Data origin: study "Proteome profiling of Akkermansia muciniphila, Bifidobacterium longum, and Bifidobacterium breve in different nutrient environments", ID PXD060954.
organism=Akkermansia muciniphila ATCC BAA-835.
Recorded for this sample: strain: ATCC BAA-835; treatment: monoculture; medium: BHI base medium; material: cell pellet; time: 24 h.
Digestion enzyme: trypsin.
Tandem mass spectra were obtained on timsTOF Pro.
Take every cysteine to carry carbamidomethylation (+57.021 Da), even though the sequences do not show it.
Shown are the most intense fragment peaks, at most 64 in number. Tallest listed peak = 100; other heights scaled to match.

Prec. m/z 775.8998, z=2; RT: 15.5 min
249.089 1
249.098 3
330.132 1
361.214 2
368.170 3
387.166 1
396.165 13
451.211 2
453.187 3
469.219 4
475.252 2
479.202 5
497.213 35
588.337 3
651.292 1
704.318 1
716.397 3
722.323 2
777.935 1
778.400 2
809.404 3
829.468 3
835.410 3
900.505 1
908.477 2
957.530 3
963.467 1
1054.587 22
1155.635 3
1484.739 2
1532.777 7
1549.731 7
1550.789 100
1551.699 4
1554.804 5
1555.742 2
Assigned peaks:
p: 1550.789
b4: 497.213
y10: 1054.587
b3: 396.165
b4-H2O: 479.202
a4: 469.219
a3: 368.170
y6: 716.397
y9: 957.530
b8: 835.410
y11: 1155.635
y5: 588.337
b2: 249.098
y7: 829.468
b7: 722.323
y4: 475.252
y3: 361.214
y8: 900.505
b6: 651.292
b9: 963.467
b7-H2O: 704.318
Suggested sequence: (pyro)-EHFTPGAIQLNDVK
Posterior probability: 70%
Alternative assignments: another sequence or form, probability 30%
Precursor neutral mass: 1549.785 Da